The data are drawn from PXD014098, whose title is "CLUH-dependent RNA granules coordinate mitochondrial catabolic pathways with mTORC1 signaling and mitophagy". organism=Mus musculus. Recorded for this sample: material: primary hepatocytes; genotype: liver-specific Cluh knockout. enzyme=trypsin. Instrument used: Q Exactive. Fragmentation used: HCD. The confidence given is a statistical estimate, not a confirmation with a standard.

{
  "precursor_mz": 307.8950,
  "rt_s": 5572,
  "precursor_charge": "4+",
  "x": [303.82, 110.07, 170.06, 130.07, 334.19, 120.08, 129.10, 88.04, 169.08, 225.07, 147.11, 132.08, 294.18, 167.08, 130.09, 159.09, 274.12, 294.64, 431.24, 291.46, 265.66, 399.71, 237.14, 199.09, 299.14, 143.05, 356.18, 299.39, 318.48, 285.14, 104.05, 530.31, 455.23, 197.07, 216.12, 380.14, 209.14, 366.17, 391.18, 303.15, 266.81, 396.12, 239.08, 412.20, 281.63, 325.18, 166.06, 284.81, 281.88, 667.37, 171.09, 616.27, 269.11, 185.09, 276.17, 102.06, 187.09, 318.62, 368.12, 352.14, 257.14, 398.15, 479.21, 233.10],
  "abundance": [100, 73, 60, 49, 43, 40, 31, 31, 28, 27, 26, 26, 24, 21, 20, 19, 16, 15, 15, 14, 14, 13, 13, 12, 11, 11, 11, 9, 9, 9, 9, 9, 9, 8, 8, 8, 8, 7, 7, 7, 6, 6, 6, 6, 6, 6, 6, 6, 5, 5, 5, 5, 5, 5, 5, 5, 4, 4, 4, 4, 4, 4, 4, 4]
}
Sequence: DWEMHVHFK, probability 99%
PTMs: none
Formula: C57H77N15O14S
Calculated mass: 1227.5495 Da
Error: +1.1 ppm
Backbone bonds with an ion: 6 of 8
From protein: Vesicular integral-membrane protein VIP36 (Lman2, Q9DBH5)
Position in protein: 113-121
Taxon: Mus musculus
Neutral mass: 1227.551 Da
Order taken from the database: D1-E3
Annotation: 110.07 (imm. H); 334.19 (y5++); 120.08 (imm. F); 129.10 (y1-H2O); 88.04 (a1); 147.11 (y1); 294.18 (y2); 130.09 (y1-NH3); 159.09 (imm. W); 274.12 (a2); 431.24 (y3); 265.66 (y4++); 399.71 (y6++); 104.05 (imm. M); 530.31 (y4); 455.23 (y7-H2O++); 216.12 (y3++); 380.14 (internal EMH-H2O); 266.81 (y6+++); 667.37 (y5); 276.17 (y2-H2O); 102.06 (imm. E); 398.15 (internal EMH)